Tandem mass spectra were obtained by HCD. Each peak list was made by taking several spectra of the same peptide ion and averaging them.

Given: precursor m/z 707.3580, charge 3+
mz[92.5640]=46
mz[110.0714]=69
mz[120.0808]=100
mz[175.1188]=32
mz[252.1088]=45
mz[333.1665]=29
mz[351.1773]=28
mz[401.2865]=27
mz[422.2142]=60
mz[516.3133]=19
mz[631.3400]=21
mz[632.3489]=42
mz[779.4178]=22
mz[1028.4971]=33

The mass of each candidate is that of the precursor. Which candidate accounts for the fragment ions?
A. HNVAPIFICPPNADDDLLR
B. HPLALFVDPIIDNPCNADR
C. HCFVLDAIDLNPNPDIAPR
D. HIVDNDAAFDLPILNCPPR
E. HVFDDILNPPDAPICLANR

The answer is A. Matches among the b and y ions: 10 for A, 1 for B, 1 for C, 1 for D and 1 for E.

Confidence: firm
Peak assignments: imm. H (110.0714), imm. F (120.0808), y1 (175.1188), b2 (252.1088), b3-H2O (333.1665), b3 (351.1773), y3 (401.2865), b4 (422.2142), y4 (516.3133), y5 (631.3400), b6 (632.3489), b7 (779.4178), y9 (1028.4971)